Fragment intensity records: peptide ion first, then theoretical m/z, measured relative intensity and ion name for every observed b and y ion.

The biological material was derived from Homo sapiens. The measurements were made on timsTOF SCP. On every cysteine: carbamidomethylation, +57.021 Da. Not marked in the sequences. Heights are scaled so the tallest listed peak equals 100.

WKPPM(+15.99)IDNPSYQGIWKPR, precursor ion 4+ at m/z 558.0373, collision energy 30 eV
272.172 <36%>[y2] 315.182 <52%>[b2]
328.665 <73%>[b5++] 350.219 <63%>[y5++]
400.267 <43%>[y3] 412.234 <20%>[b3]
442.720 <48%>[b7++] 442.759 <65%>[y7++]
524.290 <32%>[y8++] 567.806 <100%>[y9++]
586.346 <53%>[y4] 616.333 <41%>[y10++]
656.323 <31%>[b5] 673.316 <44%>[b11++]
699.430 <29%>[y5] 730.868 <24%>[y12++]
756.452 <42%>[y6] 769.407 <20%>[b6]
884.433 <33%>[b7] 884.510 <24%>[y7]
909.454 <21%>[y15++] 998.476 <20%>[b8]
1047.573 <30%>[y8] 1134.605 <34%>[y9]
1231.658 <17%>[y10]

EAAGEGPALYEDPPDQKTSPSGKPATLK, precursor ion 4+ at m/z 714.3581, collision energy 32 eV
458.188 <88%>[b5] 515.210 <85%>[b6]
671.888 <100%>[y13++] 683.299 <65%>[b8]
777.928 <93%>[y15++] 796.384 <66%>[b9]
801.483 <30%>[y8] 826.454 <59%>[y16++]
948.489 <62%>[y18++] 1030.021 <75%>[y19++]
1203.516 <43%>[b12]

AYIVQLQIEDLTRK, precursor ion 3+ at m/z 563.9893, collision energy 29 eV
235.108 <17%>[b2] 259.176 <22%>[y4++]
348.192 <22%>[b3] 381.211 <25%>[y6++]
404.262 <49%>[y3] 437.753 <54%>[y7++]
447.260 <20%>[b4] 501.783 <30%>[y8++]
517.346 <29%>[y4] 558.325 <46%>[y9++]
575.319 <25%>[b5] 622.354 <100%>[y10++]
632.373 <59%>[y5] 671.888 <96%>[y11++]
728.430 <84%>[y12++] 761.415 <69%>[y6]
809.962 <19%>[y13++] 816.461 <20%>[b7]
874.499 <31%>[y7] 929.545 <27%>[b8]
1002.558 <28%>[y8] 1115.642 <14%>[y9]
1243.700 <28%>[y10]

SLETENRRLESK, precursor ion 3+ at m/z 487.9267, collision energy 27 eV
234.145 <6%>[y2] 363.187 <5%>[y3]
451.762 <7%>[y7++] 516.283 <1%>[y8++]
566.807 <18%>[y9++] 614.818 <10%>[b10++]
631.328 <100%>[y10++] 658.334 <10%>[b11++]
687.870 <12%>[y11++]

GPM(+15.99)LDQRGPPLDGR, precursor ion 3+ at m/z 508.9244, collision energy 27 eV
232.140 <35%>[y2] 302.117 <25%>[b3]
327.682 <32%>[y6++] 434.243 <35%>[y8++]
498.273 <43%>[y9++] 530.228 <22%>[b5]
555.786 <48%>[y10++] 557.304 <17%>[y5]
589.803 <28%>[b11++] 612.328 <100%>[y11++]
654.357 <34%>[y6] 685.846 <64%>[y12++]
711.378 <24%>[y7] 871.409 <25%>[b8]

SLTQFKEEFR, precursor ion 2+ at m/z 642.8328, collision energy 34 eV
322.187 <44%>[y2] 451.230 <100%>[y3]
580.273 <25%>[y4] 708.367 <50%>[y5]
834.436 <13%>[b7] 963.478 <5%>[b8]
1084.542 <25%>[y8] 1110.547 <40%>[b9]

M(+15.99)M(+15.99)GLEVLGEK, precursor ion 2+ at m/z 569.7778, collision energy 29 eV
295.078 <100%>[b2] 333.177 <52%>[y3]
446.261 <87%>[y4] 465.184 <60%>[b4]
545.329 <86%>[y5] 674.372 <65%>[y6]
693.295 <92%>[b6]

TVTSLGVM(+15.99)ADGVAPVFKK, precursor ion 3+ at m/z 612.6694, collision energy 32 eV
302.171 <17%>[b3] 389.203 <45%>[b4]
559.309 <99%>[b6] 618.397 <100%>[y5]
689.434 <88%>[y6] 805.412 <94%>[b8]
818.442 <72%>[y16++] 845.524 <94%>[y8]
960.551 <36%>[y9] 1178.624 <41%>[y11]

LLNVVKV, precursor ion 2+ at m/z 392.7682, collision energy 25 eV
227.175 <69%>[b2] 246.181 <75%>[y2]
341.218 <54%>[b3] 345.250 <80%>[y3]
440.287 <100%>[b4] 444.318 <98%>[y4]
558.361 <80%>[y5] 671.445 <100%>[y6]

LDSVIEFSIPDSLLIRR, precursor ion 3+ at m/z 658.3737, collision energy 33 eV
316.150 <51%>[b3] 379.256 <67%>[y6++]
415.219 <26%>[b4] 485.296 <14%>[y8++]
528.303 <10%>[b5] 541.838 <43%>[y9++]
585.354 <40%>[y10++] 658.888 <36%>[y11++]
723.409 <69%>[y12++] 757.504 <25%>[y6]
779.951 <100%>[y13++] 829.485 <5%>[y14++]
873.001 <55%>[y15++] 930.515 <47%>[y16++]
969.584 <24%>[y8]